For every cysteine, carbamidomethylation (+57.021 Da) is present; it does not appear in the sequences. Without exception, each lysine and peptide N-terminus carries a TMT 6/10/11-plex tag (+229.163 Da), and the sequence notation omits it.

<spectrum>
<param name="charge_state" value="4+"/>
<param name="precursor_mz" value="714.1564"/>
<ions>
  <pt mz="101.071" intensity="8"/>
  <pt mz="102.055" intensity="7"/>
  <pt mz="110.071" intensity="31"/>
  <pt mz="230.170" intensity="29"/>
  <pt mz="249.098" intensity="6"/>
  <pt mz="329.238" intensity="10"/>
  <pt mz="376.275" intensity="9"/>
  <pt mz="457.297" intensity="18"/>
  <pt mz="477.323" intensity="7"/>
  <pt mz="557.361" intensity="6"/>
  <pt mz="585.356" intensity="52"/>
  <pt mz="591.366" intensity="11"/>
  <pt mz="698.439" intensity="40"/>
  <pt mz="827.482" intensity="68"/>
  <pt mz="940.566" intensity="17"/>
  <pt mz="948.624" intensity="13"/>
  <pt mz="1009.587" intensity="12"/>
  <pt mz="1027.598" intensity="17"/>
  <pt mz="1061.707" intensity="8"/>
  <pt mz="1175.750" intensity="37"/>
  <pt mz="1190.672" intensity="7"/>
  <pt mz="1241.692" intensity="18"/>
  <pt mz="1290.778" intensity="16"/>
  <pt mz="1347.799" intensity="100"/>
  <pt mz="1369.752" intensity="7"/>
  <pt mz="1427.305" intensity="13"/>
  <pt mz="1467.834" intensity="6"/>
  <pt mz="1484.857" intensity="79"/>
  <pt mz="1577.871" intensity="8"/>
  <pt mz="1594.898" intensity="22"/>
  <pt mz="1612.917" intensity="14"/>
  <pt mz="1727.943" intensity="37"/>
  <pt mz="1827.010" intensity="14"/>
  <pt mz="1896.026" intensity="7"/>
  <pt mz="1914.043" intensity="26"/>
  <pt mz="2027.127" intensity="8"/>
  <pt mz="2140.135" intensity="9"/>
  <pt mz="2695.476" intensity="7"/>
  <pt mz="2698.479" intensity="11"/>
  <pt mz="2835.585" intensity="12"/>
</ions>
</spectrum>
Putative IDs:
* VQQLQ(+0.98)ISVDQHGDNLKNTK: almost certain
Mods: deamidation on Q5; Calculated monoisotopic mass: 2852.5965 Da; Cleavages seen: 18 of 18; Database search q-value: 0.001; Protein: Keratin, type II cytoskeletal 4 (KRT4, P19013); Position in protein: 334-352; Observed mass: 2852.596 Da; Stretches of unproven order: none
Fragment ions:
101.071: imm Q
110.071: imm H
230.170: tag ion
329.238: b1
376.275: y1
457.297: b2
477.323: y2
557.361: a3
585.356: b3
591.366: y3
698.439: b4
827.482: b5
940.566: b6
948.624: y4
1009.587: b7-H2O
1027.598: b7
1061.707: y5
1175.750: y6
1241.692: b9
1290.778: y7
1347.799: y8
1369.752: b10
1427.305: parent++
1467.834: y9-NH3
1484.857: y9
1594.898: y10-H2O
1612.917: y10
1727.943: y11
1827.010: y12
1896.026: y13-H2O
1914.043: y13
2027.127: y14

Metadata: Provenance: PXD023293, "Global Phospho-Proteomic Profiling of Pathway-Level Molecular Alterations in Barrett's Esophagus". organism=Homo sapiens. Recorded for this sample: material: esophageal biopsy; multiplexed: Barrett's esophagus, paired adjacent normal and non-Barrett's control biopsies. The digestion used trypsin. MS/MS acquired on Q Exactive HF-X. Charge deconvolution was applied to those fragments whose charge was readable.